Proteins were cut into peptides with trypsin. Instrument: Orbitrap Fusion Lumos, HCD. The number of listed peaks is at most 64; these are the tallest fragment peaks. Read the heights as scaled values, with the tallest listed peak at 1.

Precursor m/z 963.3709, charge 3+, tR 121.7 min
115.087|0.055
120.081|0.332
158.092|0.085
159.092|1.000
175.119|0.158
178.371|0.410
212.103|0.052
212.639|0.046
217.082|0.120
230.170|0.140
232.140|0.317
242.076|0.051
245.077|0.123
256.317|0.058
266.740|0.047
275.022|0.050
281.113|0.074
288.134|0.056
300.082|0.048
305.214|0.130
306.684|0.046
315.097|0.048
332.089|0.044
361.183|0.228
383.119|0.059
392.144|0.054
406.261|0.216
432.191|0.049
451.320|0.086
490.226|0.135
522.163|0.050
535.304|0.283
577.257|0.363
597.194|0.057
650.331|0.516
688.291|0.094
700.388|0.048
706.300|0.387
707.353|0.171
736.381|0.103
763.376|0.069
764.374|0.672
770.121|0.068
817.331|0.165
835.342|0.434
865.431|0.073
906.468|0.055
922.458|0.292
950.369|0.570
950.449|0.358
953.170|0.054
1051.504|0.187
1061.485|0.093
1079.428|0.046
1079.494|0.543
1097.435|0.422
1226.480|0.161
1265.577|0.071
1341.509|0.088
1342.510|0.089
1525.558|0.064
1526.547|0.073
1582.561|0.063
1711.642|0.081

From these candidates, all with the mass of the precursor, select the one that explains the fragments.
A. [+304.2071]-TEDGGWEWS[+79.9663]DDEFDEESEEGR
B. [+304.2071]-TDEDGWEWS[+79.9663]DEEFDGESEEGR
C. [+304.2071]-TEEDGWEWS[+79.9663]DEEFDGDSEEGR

A. Series b and y, matched ions: 19 for A, 8 for B and 7 for C.

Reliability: near certain
Fragment assignments:
- imm(F), 120.081
- y1-NH3, 158.092
- imm(W), 159.092
- y1, 175.119
- ES internal, 217.082
- y2, 232.140
- ED internal, 245.077
- cleaved tag, 305.214
- y3, 361.183
- DEF internal, 392.144
- b1, 406.261
- y4, 490.226
- b2, 535.304
- y5, 577.257
- b3, 650.331
- y6-H2O, 688.291
- y6, 706.300
- b4, 707.353
- a5, 736.381
- b5, 764.374
- y7-H2O, 817.331
- y7, 835.342
- a6, 922.458
- y8, 950.369
- b6, 950.449
- a7, 1051.504
- b7-H2O, 1061.485
- y9-H2O, 1079.428
- b7, 1079.494
- y9, 1097.435
- y10, 1226.480
- b8, 1265.577
- y11, 1341.509
- y11 iso1, 1342.510
- y13-H3PO4, 1525.558
- y14-H3PO4, 1711.642